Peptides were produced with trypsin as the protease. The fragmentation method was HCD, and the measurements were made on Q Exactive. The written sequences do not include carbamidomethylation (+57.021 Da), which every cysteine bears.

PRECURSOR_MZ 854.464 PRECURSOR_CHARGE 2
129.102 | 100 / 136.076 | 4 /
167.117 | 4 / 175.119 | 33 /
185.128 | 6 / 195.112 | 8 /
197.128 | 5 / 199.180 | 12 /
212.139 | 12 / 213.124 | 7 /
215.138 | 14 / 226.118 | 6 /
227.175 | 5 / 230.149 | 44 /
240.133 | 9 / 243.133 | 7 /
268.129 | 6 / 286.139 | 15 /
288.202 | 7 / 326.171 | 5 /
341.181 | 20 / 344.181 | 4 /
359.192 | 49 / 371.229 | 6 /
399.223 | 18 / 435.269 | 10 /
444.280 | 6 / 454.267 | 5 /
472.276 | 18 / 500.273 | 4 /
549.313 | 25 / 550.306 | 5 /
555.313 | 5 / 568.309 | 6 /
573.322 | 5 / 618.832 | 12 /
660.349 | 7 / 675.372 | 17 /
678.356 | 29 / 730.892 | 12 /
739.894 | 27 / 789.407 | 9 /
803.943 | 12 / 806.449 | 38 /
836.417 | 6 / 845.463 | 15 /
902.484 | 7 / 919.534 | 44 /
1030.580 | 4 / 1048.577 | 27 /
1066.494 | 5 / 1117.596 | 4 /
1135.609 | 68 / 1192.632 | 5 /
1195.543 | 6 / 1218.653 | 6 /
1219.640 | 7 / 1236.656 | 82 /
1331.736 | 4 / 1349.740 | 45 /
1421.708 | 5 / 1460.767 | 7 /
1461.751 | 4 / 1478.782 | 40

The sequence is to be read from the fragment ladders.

With m/z 854.464 and charge 2+, the precursor has a neutral mass of 1706.913 Da.

y-ion ladder, read starting at the C-terminus, from H2O plus a proton (19.018):
y1 175.119: +156.101 = R
y2 288.202: +113.083 = L/I
y3 435.269: +147.067 = F
y4 549.313: +114.044 = N
y5 678.356: +129.043 = E
y6 806.449: +128.093 = K
y7 919.534: +113.085 = L/I
y8 1048.577: +129.043 = E
y9 1135.609: +87.032 = S
y10 1236.656: +101.047 = T
y11 1349.740: +113.084 = L/I
y12 1478.782: +129.042 = E
MH+ - last y ion: 229.14 = a gap that could be K + T

b series read N-terminus first; origin at a proton (1.007):
b2 230.149: +229.142 = a gap that could be K + T
b3 359.192: +129.043 = E
b4 472.276: +113.084 = L/I
b5 573.322: +101.046 = T
b6 660.349: +87.027 = S
b8 902.484: +242.135 = a gap that could be E + L/I, or K + N
b9 1030.580: +128.096 = K

These steps get as far as <229.142>ELTSELKENFLR, leaving the gaps open. Read L as L or I.

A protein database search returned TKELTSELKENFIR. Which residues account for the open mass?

The gap of 229.142 is TK, calculated 229.143.
Whole peptide: calculated 1706.920 Da, measured 1706.913.

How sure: 99%
Annotation: 175.119 y1, 197.128 LT-H2O internal, 212.139 b2-H2O, 213.124 b2-NH3, 215.138 LT internal, 230.149 b2, 243.133 EL internal, 288.202 y2, 326.171 ELT-H2O internal, 341.181 b3-H2O, 344.181 ELT internal, 359.192 b3, 371.229 KEL internal, 435.269 y3, 444.280 a4, 454.267 b4-H2O, 472.276 b4, 500.273 ELKE internal, 549.313 y4, 555.313 b5-H2O, 568.309 y9++, 573.322 b5, 618.832 y10++, 660.349 b6, 675.372 y11++, 678.356 y5, 730.892 y12-H2O++, 739.894 y12++, 803.943 y13++, 806.449 y6, 845.463 prec-H2O++, 902.484 b8, 919.534 y7, 1030.580 b9, 1048.577 y8, 1117.596 y9-H2O, 1135.609 y9, 1218.653 y10-H2O, 1219.640 y10-NH3, 1236.656 y10, 1331.736 y11-H2O, 1349.740 y11, 1460.767 y12-H2O, 1461.751 y12-NH3, 1478.782 y12